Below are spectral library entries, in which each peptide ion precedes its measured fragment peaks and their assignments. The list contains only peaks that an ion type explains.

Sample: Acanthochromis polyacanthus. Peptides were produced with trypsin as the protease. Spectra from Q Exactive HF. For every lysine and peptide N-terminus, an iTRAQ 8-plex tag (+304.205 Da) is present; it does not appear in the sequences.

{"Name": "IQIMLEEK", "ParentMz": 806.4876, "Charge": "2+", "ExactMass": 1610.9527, "m_z": [104.053, 305.210, 390.299, 418.294, 451.316, 518.361, 546.353, 562.347, 580.358, 631.448, 659.438, 709.400, 790.477, 822.489, 903.566, 953.528, 1032.602, 1066.614, 1161.645, 1177.640, 1194.666], "rel": [6, 48, 17, 100, 50, 8, 66, 5, 20, 8, 36, 14, 31, 15, 15, 19, 12, 13, 12, 9, 17], "ann": ["imm(M)", "tag ion", "a1", "b1", "y1", "a2", "b2", "y2-H2O", "y2", "a3", "b3", "y3", "b4", "y4", "b5", "y5", "b6", "y6", "b7", "y7-NH3", "y7"]}
Confidence: 90%

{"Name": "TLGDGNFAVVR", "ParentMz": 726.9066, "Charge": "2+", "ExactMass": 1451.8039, "m_z": [112.087, 158.093, 175.119, 257.160, 274.187, 373.255, 406.258, 444.293, 491.349, 501.331, 519.341, 673.382, 691.389, 762.425, 862.457, 877.455, 934.474, 1009.519, 1047.556, 1080.556, 1179.630], "rel": [8, 13, 100, 12, 9, 8, 27, 7, 6, 7, 17, 6, 19, 85, 16, 8, 49, 7, 45, 14, 7], "ann": ["imm(R-NH3)", "y1-NH3", "y1", "y2-NH3", "y2", "y3", "b1", "y4", "a2", "b2-H2O", "b2", "b4-H2O", "b4", "y7", "b6", "y8", "y9", "b7", "y10", "b8", "b9"]}
Confidence: 99%

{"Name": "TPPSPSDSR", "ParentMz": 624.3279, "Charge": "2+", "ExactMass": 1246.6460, "m_z": [157.097, 175.119, 185.092, 195.114, 245.124, 262.150, 282.143, 300.118, 305.209, 359.165, 377.177, 378.262, 406.257, 544.236, 561.261, 581.257, 648.297, 745.344, 824.391, 842.398, 968.496], "rel": [5, 12, 2, 1, 4, 100, 2, 1, 6, 1, 1, 4, 38, 2, 8, 19, 4, 18, 5, 95, 4], "ann": ["internal PS-CO", "y1", "internal PS", "internal PP", "y2-NH3", "y2", "internal PPS", "internal PSD", "tag ion", "y3-H2O", "y3", "a1", "b1", "y5-NH3", "y5", "internal PPSPSD", "y6", "y7", "y8-H2O", "y8", "b7-H2O"]}
Confidence: 99%

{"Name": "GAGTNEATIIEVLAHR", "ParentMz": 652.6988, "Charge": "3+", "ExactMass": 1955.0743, "m_z": [102.056, 110.072, 175.119, 187.144, 209.104, 215.140, 226.082, 243.134, 244.093, 295.150, 305.211, 312.178, 342.203, 362.232, 366.191, 383.216, 405.277, 433.269, 490.291, 496.300, 573.331, 591.336, 595.369, 705.380, 724.412, 834.421, 837.495, 905.463, 950.581, 988.498, 1006.512, 1051.627, 1119.589, 1122.654], "rel": [39, 29, 76, 19, 10, 19, 10, 16, 20, 16, 26, 18, 5, 21, 8, 34, 8, 29, 24, 37, 15, 21, 62, 48, 92, 40, 100, 30, 30, 47, 33, 31, 10, 10], "ann": ["imm(E)", "imm(H)", "y1", "internal TI-CO", "internal AH", "internal TI", "internal NE-H2O", "internal IE", "internal NE", "y2-NH3", "tag ion", "y2", "internal IEV", "b1", "y3-NH3", "y3", "a2", "b2", "b3", "y4", "b4-H2O", "b4", "y5", "b5", "y6", "b6", "y7", "b7", "y8", "b8-H2O", "b8", "y9", "b9", "y10"]}
Confidence: 99%

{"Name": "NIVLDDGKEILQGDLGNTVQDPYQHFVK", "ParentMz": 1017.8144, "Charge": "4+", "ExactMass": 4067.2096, "m_z": [101.071, 110.072, 136.076, 233.129, 244.093, 261.123, 285.133, 305.210, 389.182, 417.759, 419.253, 451.316, 473.278, 504.343, 526.239, 532.338, 550.384, 611.847, 631.406, 673.309, 697.454, 732.440, 744.498, 772.376, 796.955, 834.514, 853.502, 859.521, 910.043, 962.557, 974.075, 974.554, 1060.095, 1125.628, 1222.688, 1337.714, 1423.756, 1424.250], "rel": [12, 38, 11, 15, 8, 14, 9, 26, 24, 28, 55, 82, 13, 13, 7, 41, 57, 100, 36, 12, 57, 10, 16, 10, 19, 47, 22, 23, 19, 8, 12, 42, 16, 7, 30, 8, 7, 13], "ann": ["imm(Q)", "imm(H)", "imm(Y)", "internal PY-CO", "internal QD", "internal PY", "internal HF", "tag ion", "internal PYQ", "y4(2+)", "b1", "y1", "y5-NH3(2+)", "a2", "internal PYQH", "b2", "y2", "y7(2+)", "b3", "internal PYQHF", "y3", "b8(2+)", "b4", "internal PYQHFV", "b9(2+)", "y4", "b10(2+)", "b5", "b11(2+)", "y5", "b12(2+)", "b6", "b14(2+)", "y6", "y7", "y8", "b21(2+)", "b21(2+) iso1"]}
Confidence: 90%